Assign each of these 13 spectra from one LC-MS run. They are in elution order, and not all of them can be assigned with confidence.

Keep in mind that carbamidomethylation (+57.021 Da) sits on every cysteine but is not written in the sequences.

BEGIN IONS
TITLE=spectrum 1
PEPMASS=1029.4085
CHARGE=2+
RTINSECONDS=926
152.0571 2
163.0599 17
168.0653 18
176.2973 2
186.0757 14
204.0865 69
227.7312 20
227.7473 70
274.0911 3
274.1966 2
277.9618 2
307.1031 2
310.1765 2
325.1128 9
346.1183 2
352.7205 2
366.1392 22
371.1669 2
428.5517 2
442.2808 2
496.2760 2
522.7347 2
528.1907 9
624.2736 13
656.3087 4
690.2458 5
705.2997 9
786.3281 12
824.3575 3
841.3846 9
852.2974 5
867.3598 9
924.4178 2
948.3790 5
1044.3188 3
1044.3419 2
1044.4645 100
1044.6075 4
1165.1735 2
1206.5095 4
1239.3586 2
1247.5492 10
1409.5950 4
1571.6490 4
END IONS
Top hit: AN(HexNAc2Hex5)CSVYK 90%
Fragment matches: 168.0653 (HexNAc-2H2O oxonium); 186.0757 (HexNAc-H2O oxonium); 204.0865 (HexNAc oxonium); 310.1765 (y2); 346.1183 (b3); 366.1392 (HexHexNAc oxonium); 496.2760 (y4); 522.7347 (Y1++); 528.1907 (Hex2HexNAc oxonium); 624.2736 (Y2++); 656.3087 (y5); 705.2997 (Y3++); 786.3281 (Y4++); 841.3846 (Y0); 867.3598 (Y5++); 1044.4645 (Y1); 1247.5492 (Y2); 1409.5950 (Y3); 1571.6490 (Y4)

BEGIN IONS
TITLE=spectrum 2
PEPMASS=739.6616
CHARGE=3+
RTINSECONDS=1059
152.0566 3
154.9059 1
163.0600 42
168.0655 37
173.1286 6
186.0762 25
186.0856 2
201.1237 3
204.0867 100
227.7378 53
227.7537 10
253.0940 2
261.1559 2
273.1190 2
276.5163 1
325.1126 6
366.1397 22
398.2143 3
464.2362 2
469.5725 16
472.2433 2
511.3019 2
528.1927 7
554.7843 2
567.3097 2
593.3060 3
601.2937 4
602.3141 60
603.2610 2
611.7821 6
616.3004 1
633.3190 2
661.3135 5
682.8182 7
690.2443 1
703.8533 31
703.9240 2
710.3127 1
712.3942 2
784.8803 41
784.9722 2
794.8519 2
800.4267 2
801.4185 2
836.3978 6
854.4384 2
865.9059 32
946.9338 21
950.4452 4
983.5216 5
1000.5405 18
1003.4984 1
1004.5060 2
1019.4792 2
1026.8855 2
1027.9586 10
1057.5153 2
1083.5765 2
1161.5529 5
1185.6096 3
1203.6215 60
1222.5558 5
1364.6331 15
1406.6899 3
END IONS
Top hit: SLTTSLHN(HexNAc2Hex5)K 90%
Fragment matches: 168.0655 (HexNAc-2H2O oxonium); 173.1286 (a2); 186.0762 (HexNAc-H2O oxonium); 201.1237 (b2); 204.0867 (HexNAc oxonium); 261.1559 (y2); 366.1397 (HexHexNAc oxonium); 398.2143 (y3); 469.5725 (Y2+++); 472.2433 (b5-H2O); 511.3019 (y4); 528.1927 (Hex2HexNAc oxonium); 602.3141 (Y1++); 703.8533 (Y2++); 784.8803 (Y3++); 800.4267 (y7); 854.4384 (b8); 865.9059 (Y4++); 946.9338 (Y5++); 1000.5405 (Y0); 1203.6215 (Y1); 1406.6899 (Y2)

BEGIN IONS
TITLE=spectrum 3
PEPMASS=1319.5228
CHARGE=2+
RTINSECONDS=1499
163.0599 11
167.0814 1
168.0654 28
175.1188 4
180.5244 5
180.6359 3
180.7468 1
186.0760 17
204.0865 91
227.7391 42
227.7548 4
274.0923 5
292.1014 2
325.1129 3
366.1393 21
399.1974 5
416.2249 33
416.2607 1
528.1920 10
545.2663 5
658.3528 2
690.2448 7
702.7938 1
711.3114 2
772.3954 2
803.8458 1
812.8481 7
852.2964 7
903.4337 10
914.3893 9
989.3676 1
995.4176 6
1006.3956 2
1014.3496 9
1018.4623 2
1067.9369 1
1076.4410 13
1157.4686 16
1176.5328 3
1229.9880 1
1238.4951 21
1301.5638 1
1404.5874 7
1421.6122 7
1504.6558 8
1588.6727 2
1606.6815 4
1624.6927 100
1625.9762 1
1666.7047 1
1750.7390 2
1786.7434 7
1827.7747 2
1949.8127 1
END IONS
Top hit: MNGTDMNLEPGSR, glycosylated (about 1216 Da of glycan, composition uncertain) 90%
Fragment matches: 168.0654 (HexNAc-2H2O oxonium); 175.1188 (y1); 186.0760 (HexNAc-H2O oxonium); 204.0865 (HexNAc oxonium); 366.1393 (HexHexNAc oxonium); 399.1974 (y4-NH3); 416.2249 (y4); 528.1920 (Hex2HexNAc oxonium); 545.2663 (y5); 658.3528 (y6); 711.3114 (Y0++); 772.3954 (y7); 812.8481 (Y1++); 903.4337 (y8); 914.3893 (Y2++); 989.3676 (b9-NH3); 995.4176 (Y3++); 1006.3956 (b9); 1018.4623 (y9); 1076.4410 (Y4++); 1157.4686 (Y5++); 1176.5328 (y11); 1421.6122 (Y0); 1624.6927 (Y1); 1827.7747 (Y2)

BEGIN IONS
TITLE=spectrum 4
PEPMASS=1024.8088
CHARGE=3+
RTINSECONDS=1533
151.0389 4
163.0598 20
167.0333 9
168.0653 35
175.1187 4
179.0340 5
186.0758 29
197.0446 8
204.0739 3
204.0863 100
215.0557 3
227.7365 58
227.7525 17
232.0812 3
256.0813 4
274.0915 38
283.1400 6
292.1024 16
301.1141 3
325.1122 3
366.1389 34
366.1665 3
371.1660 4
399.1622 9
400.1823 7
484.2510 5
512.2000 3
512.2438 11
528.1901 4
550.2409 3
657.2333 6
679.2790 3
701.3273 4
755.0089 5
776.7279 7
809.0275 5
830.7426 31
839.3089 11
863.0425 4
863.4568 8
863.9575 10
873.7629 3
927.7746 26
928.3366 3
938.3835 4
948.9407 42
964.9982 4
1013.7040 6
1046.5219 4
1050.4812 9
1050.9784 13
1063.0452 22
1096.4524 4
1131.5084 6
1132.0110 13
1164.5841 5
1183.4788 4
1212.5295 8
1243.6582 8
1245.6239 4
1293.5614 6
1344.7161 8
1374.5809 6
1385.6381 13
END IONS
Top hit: no confident match

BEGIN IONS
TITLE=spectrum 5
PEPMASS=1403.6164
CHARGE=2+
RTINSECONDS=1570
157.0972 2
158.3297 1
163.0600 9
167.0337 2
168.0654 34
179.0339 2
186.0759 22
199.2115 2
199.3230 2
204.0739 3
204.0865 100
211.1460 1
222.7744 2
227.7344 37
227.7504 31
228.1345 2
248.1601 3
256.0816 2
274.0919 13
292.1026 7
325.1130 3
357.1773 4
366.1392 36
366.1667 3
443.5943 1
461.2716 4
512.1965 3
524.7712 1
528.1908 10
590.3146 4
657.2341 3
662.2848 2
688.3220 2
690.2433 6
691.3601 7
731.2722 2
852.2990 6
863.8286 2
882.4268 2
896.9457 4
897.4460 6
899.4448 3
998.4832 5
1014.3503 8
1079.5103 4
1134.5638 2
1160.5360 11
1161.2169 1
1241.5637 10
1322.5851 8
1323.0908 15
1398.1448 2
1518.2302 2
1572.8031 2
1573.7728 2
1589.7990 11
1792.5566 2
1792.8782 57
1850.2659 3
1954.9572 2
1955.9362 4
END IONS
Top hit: GVAEVTENVTEGGVTK plus an N-glycan near 1216 Da; its composition is open 90%
Fragment matches: 157.0972 (b2); 168.0654 (HexNAc-2H2O oxonium); 186.0759 (HexNAc-H2O oxonium); 204.0865 (HexNAc oxonium); 228.1345 (b3); 248.1601 (y2); 357.1773 (b4); 366.1392 (HexHexNAc oxonium); 461.2716 (y5); 528.1908 (Hex2HexNAc oxonium); 590.3146 (y6); 691.3601 (y7); 882.4268 (b9-NH3); 896.9457 (Y1++); 897.4460 (Y1++ 13C); 899.4448 (b9); 998.4832 (Y2++); 1079.5103 (Y3++); 1134.5638 (y11); 1160.5360 (Y4++); 1241.5637 (Y5++); 1589.7990 (Y0); 1792.8782 (Y1)

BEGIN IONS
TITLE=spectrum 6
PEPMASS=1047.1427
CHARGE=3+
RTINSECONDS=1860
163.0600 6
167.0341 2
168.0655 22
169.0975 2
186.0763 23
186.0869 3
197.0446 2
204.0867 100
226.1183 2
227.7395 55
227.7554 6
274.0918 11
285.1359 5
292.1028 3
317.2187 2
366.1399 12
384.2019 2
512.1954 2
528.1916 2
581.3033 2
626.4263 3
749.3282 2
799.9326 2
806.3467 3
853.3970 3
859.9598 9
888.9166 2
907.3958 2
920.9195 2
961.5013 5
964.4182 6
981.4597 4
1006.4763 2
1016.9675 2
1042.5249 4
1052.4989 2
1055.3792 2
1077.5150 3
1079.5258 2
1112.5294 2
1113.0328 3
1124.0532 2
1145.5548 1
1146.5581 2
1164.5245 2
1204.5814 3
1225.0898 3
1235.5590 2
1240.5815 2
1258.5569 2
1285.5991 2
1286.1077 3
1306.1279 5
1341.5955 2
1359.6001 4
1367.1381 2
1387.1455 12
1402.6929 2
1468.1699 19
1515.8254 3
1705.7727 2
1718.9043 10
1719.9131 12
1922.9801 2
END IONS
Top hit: FHVNYTQPLVAVK, glycosylated (about 1623 Da of glycan, composition uncertain), taking the precursor as the M+1 isotope peak 90%
Fragment matches: 168.0655 (HexNAc-2H2O oxonium); 186.0763 (HexNAc-H2O oxonium); 204.0867 (HexNAc oxonium); 226.1183 (internal-QP); 285.1359 (b2); 317.2187 (y3); 366.1399 (HexHexNAc oxonium); 384.2019 (b3); 528.1916 (Hex2HexNAc oxonium); 626.4263 (y6); 859.9598 (Y1++); 961.5013 (Y2++); 1042.5249 (Y3++); 1204.5814 (Y5++); 1515.8254 (Y0); 1718.9043 (Y1); 1719.9131 (Y1 13C)

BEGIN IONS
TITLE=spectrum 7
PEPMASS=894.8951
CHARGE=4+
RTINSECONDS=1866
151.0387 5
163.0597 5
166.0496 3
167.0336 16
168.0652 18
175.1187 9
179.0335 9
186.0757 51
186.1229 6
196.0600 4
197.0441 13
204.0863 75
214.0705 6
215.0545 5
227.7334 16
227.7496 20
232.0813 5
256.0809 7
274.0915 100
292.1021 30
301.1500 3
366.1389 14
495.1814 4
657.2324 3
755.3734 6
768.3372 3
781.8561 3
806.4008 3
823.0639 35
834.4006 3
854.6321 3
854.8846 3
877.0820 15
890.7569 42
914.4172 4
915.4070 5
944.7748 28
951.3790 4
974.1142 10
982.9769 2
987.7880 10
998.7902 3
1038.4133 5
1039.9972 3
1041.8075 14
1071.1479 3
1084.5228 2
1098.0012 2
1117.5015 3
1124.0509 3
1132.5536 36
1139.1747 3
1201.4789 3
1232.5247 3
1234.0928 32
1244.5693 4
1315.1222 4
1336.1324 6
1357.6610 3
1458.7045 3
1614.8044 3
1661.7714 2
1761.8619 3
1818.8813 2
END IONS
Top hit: GKDTTFGVTLSKDTTFSSTDR plus O-linked sugar of composition HexNAc2Hex2NeuAc2 (+1312.455 Da), site not determined 90%
Fragment matches: 168.0652 (HexNAc-2H2O oxonium); 175.1187 (y1); 186.0757 (HexNAc-H2O oxonium); 186.1229 (b2); 204.0863 (HexNAc oxonium); 274.0915 (NeuAc-H2O oxonium); 292.1021 (NeuAc oxonium); 301.1500 (b3); 366.1389 (HexHexNAc oxonium); 657.2324 (HexHexNAcNeuAc oxonium); 755.3734 (Y0+++); 806.4008 (b8); 823.0639 (Y1+++); 914.4172 (y8); 1039.9972 (y19++); 1132.5536 (Y0++); 1234.0928 (Y1++); 1244.5693 (y11); 1357.6610 (y12); 1458.7045 (y13); 1614.8044 (y15); 1761.8619 (y16)

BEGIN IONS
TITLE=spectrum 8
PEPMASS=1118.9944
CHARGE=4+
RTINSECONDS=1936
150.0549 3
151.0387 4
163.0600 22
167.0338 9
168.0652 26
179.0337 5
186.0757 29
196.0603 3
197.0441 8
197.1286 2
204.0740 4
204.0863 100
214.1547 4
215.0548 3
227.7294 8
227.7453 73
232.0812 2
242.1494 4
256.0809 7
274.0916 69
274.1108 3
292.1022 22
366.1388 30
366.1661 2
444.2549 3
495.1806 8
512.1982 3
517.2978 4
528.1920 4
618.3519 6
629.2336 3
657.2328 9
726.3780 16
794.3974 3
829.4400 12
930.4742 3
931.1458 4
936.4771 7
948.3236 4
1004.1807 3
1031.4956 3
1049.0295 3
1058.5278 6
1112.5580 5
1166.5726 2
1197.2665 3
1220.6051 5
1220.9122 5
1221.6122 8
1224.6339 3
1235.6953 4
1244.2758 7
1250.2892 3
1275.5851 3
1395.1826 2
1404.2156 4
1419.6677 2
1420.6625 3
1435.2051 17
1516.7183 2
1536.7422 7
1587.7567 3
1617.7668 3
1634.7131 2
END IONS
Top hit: no reliable match

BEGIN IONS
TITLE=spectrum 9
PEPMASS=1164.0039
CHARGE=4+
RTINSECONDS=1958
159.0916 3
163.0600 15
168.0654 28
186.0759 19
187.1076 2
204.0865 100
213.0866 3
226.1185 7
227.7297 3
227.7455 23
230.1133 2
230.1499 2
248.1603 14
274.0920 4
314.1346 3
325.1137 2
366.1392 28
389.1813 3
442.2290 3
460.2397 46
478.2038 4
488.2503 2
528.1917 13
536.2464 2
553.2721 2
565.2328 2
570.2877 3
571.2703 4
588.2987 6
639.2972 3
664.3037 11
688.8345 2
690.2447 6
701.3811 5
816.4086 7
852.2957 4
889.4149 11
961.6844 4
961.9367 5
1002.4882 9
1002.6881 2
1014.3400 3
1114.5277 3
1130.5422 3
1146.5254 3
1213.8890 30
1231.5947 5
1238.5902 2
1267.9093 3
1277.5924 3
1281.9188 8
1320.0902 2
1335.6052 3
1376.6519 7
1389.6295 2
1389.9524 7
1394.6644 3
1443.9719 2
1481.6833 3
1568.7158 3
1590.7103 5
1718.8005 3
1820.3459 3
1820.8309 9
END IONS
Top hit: VSPDHQPQPQYVSYNQSSYTQWDLQPDTK carrying about 1216 Da of N-glycan of unsettled composition 90%
Fragment matches: 159.0916 (Imm-W); 168.0654 (HexNAc-2H2O oxonium); 186.0759 (HexNAc-H2O oxonium); 187.1076 (b2); 204.0865 (HexNAc oxonium); 213.0866 (internal-PD); 226.1185 (internal-QP); 230.1133 (internal-TQ); 230.1499 (y2-H2O); 248.1603 (y2); 314.1346 (internal-PDT); 366.1392 (HexHexNAc oxonium); 389.1813 (internal-PQY); 442.2290 (y4-H2O); 460.2397 (y4); 478.2038 (internal-PDHQ); 488.2503 (internal-PQYV); 528.1917 (Hex2HexNAc oxonium); 536.2464 (b5); 570.2877 (y5-H2O); 571.2703 (y5-NH3); 588.2987 (y5); 639.2972 (b11++); 664.3037 (b6); 688.8345 (b12++); 701.3811 (y6); 816.4086 (y7); 889.4149 (b8); 1002.4882 (y8); 1114.5277 (b10); 1130.5422 (y9); 1213.8890 (Y1+++); 1231.5947 (y10); 1277.5924 (b11); 1335.6052 (Y3+++); 1376.6519 (b12); 1394.6644 (y11); 1481.6833 (y12); 1568.7158 (y13); 1718.8005 (Y0++)

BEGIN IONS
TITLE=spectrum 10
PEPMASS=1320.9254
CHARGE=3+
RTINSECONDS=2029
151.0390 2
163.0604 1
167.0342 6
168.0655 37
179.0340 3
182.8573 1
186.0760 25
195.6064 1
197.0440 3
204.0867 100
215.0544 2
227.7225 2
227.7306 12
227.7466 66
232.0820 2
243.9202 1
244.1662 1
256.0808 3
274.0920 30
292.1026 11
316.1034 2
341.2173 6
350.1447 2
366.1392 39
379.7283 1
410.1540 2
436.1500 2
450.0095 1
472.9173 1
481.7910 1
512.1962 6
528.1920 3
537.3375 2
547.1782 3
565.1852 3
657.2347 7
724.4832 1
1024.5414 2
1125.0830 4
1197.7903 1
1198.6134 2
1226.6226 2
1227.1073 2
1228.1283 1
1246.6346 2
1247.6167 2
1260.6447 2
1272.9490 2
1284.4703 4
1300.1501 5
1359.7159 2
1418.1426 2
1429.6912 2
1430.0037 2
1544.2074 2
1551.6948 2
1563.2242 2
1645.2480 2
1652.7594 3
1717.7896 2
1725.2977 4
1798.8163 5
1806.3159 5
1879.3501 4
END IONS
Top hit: VSVVNSTLAEAHWDPVPPK plus an N-glycan near 1915 Da; its composition is open 90%
Fragment matches: 168.0655 (HexNAc-2H2O oxonium); 186.0760 (HexNAc-H2O oxonium); 204.0867 (HexNAc oxonium); 244.1662 (y2); 341.2173 (y3); 366.1392 (HexHexNAc oxonium); 512.1962 (HexHexNAcFuc oxonium); 528.1920 (Hex2HexNAc oxonium); 537.3375 (y5); 1125.0830 (Y1++); 1226.6226 (Y2++); 1246.6346 (y11); 1359.7159 (y12)

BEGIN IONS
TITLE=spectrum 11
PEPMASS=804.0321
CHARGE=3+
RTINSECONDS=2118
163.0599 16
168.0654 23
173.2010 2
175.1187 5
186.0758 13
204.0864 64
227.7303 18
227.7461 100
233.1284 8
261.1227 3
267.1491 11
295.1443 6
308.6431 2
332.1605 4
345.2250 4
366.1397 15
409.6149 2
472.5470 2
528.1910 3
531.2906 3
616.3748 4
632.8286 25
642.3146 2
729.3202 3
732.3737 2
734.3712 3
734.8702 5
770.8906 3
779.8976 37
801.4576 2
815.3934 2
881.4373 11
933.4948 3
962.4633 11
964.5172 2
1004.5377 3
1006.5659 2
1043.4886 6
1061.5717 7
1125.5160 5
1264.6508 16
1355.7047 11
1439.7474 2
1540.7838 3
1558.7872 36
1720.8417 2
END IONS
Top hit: FFPYAN(HexNAc2Hex4)GTLGIR 90%
Fragment matches: 168.0654 (HexNAc-2H2O oxonium); 175.1187 (y1); 186.0758 (HexNAc-H2O oxonium); 204.0864 (HexNAc oxonium); 233.1284 (internal-PY-CO); 261.1227 (internal-PY); 267.1491 (a2); 295.1443 (b2); 332.1605 (internal-PYA); 345.2250 (y3); 366.1397 (HexHexNAc oxonium); 528.1910 (Hex2HexNAc oxonium); 531.2906 (y10++); 616.3748 (y6); 779.8976 (Y1++); 801.4576 (y8); 881.4373 (Y2++); 962.4633 (Y3++); 964.5172 (y9); 1043.4886 (Y4++); 1061.5717 (y10); 1355.7047 (Y0); 1558.7872 (Y1)

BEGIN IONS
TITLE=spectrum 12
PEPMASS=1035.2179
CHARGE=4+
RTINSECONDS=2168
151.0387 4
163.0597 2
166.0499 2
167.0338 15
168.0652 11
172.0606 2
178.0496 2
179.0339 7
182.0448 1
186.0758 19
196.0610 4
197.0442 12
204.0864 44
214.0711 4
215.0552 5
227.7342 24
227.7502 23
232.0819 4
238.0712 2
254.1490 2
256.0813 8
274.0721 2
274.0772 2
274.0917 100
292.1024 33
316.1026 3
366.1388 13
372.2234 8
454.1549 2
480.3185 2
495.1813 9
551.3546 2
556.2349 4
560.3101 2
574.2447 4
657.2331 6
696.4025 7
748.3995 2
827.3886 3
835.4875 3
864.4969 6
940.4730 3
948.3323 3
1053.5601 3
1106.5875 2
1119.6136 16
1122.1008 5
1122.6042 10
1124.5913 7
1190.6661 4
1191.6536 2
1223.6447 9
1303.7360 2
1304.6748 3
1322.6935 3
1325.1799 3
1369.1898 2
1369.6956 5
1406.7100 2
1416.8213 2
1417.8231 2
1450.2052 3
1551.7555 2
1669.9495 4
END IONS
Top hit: no confident match

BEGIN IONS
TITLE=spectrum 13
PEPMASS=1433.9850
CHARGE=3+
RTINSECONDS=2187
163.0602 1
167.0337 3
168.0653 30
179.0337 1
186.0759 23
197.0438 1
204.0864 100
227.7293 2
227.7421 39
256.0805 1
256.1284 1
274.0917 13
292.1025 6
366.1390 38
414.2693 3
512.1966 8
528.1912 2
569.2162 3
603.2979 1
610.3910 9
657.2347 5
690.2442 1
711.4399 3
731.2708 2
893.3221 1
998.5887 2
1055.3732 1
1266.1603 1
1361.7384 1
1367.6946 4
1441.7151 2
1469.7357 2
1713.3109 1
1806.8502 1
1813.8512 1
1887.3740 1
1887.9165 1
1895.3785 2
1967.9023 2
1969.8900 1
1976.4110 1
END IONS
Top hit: no peptide assigned

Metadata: Proteins were digested with trypsin. Fragmented by HCD.